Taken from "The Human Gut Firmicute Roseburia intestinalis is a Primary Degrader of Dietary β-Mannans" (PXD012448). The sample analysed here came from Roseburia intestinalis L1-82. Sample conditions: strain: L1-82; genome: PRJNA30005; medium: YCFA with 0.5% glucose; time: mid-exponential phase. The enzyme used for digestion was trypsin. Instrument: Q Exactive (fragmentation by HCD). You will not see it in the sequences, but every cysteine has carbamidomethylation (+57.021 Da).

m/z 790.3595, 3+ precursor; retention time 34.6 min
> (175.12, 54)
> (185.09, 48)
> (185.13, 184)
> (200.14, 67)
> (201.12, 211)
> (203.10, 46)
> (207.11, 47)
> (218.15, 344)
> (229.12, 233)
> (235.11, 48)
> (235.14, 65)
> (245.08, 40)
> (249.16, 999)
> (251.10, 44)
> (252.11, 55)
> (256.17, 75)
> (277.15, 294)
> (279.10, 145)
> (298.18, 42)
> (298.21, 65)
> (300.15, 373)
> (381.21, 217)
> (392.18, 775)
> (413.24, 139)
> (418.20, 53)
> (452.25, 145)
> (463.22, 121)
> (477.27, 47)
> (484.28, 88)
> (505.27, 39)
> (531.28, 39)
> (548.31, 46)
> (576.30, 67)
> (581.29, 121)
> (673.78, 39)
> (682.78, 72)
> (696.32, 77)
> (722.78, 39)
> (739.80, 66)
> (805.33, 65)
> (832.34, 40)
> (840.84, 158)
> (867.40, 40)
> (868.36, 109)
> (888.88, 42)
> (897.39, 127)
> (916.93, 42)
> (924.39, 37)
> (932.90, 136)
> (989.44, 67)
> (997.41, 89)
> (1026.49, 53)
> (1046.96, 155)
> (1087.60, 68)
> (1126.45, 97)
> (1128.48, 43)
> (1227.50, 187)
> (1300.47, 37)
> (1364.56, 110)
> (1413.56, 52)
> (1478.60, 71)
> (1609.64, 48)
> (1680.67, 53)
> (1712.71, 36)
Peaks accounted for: 218.15 [y2] | 381.21 [y3] | 452.25 [y4] | 581.29 [y5] | 696.32 [y6] | 868.36 [y8] | 997.41 [y9] | 1126.45 [y10] | 1227.50 [y11] | 1364.56 [y12] | 682.78 [y12++] | 1478.60 [y13] | 739.80 [y13++] | 1609.64 [y14] | 805.33 [y14++] | 1680.67 [y15] | 840.84 [y15++] | 897.39 [y16++] | 932.90 [y17++] | 989.44 [y18++] | 1046.96 [y19++] | 277.15 [b2] | 392.18 [b3] | 505.27 [b4] | 576.30 [b5] | 200.14 [y2-H2O] | 201.12 [y2-NH3] | 673.78 [y12-H2O++] | 832.34 [y15-NH3++] | 888.88 [y16-NH3++] | 924.39 [y17-NH3++] | 249.16 [a2] | 477.27 [a4] | 548.31 [a5] | 185.13 [internal LA] | 207.11 [internal AY-CO] | 229.12 [internal DL] | 235.11 [internal AY] | 245.08 [internal DE] | 251.10 [internal YD-CO] | 252.11 [internal NH] | 256.17 [internal ALA] | 279.10 [internal YD] | 298.21 [internal LAL] | 300.15 [internal DLA] | 413.24 [internal DLAL] | 463.22 [internal YDLA]
Peptide call: LYDLALAMNHTEEGDDEAYAK
Certainty: near certain, 99%
Mods: none | Error: +1.6 ppm | Matched intensity: 89% | Source protein: ABC transporter, substrate-binding protein, family 5 (RIL182_03276, C7G7D7) | Location: 565-585 | Taxon: Roseburia intestinalis | Neutral mass: 2368.057 Da | Stretches of unproven order: L1-Y2, G14-D15, A20-K21